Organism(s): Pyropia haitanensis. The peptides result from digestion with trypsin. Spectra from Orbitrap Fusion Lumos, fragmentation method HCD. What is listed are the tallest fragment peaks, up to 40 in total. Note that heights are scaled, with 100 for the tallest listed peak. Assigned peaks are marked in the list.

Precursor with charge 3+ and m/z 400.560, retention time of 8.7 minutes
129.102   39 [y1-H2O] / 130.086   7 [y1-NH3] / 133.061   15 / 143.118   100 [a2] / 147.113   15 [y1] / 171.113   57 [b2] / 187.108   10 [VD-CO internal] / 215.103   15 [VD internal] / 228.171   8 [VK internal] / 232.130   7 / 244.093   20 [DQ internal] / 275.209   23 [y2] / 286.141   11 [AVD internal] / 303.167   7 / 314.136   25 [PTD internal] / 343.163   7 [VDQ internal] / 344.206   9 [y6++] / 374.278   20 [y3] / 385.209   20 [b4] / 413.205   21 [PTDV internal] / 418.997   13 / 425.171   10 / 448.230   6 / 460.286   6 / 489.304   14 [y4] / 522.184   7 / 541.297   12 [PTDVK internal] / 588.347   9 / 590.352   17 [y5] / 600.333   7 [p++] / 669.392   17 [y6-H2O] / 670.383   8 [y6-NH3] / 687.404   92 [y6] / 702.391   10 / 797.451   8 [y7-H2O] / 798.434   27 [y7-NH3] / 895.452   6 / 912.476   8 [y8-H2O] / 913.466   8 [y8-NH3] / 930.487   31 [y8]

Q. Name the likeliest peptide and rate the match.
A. VAVDQPTDVKK
Probability: 99%
Other contenders: none